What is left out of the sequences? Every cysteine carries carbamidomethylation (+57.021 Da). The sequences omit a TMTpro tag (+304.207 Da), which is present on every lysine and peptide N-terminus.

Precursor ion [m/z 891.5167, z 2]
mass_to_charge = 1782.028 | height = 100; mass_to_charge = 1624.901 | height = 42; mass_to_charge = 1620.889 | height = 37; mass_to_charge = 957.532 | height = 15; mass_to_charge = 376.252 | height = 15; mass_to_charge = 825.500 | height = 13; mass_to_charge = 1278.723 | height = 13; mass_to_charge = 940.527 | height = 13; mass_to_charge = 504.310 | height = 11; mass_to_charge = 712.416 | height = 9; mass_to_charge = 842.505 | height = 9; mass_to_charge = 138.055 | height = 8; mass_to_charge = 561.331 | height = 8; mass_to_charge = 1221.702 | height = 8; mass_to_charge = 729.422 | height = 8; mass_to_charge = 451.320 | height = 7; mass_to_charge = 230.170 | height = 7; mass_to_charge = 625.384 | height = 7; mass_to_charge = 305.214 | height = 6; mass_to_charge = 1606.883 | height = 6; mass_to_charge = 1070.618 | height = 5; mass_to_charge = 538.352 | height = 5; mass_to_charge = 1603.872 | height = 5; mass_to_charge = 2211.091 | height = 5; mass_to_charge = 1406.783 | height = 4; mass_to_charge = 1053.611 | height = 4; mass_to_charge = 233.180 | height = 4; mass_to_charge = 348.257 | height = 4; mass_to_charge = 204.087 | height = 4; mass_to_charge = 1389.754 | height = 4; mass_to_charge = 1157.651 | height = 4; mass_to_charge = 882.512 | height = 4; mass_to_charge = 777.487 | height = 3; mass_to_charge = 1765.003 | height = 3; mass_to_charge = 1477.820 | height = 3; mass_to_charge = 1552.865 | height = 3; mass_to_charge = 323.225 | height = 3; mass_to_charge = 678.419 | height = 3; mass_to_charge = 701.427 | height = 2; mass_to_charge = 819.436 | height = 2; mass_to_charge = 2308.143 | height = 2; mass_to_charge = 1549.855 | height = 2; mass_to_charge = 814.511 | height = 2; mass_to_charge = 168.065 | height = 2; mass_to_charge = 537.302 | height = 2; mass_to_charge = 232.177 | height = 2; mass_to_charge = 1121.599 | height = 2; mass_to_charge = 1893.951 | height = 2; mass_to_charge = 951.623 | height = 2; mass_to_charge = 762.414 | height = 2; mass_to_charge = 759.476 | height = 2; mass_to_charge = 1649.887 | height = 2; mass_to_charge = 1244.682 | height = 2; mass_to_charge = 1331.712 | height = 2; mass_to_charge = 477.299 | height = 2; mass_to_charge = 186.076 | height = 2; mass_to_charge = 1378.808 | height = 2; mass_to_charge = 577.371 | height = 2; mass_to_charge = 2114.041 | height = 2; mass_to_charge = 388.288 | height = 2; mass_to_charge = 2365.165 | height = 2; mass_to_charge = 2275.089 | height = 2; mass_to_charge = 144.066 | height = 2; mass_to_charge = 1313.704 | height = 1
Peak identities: {"parent": 1782.028, "b7": 957.532, "b1": 376.252, "y5": 825.500, "y10": 1278.723, "y6": 940.527, "b2": 504.310, "y4": 712.416, "b6": 842.505, "b3": 561.331, "y9": 1221.702, "b5": 729.422, "y1": 451.320, "y3": 625.384, "intact tag": 305.214, "b8": 1070.618, "y2": 538.352, "y11": 1406.783, "y7": 1053.611, "a1": 348.257, "y11-NH3": 1389.754, "b9": 1157.651, "parent-H2O²⁺": 882.512, "a5": 701.427, "a6": 814.511, "b10": 1244.682, "b11": 1331.712, "b11-H2O": 1313.704}
Peptide call: AQGPAIDLSSSK
Chance of being right: 0.99
Alternative assignments: nothing close
Modifications: only the fixed ones | Molecular formula: C65[13C]14H134N16[15N]4O25 | Cleavages seen: 10 of 11 | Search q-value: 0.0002 | Observed mass: 1781.019 Da

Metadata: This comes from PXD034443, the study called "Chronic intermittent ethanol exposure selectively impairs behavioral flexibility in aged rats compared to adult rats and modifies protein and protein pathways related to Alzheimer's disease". The sample under study is from Rattus norvegicus. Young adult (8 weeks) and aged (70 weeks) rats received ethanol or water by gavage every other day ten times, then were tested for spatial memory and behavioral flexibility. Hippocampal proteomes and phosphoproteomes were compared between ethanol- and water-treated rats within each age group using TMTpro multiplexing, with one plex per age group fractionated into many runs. The proteins were cleaved with trypsin. The mass spectrometer was Q Exactive HF.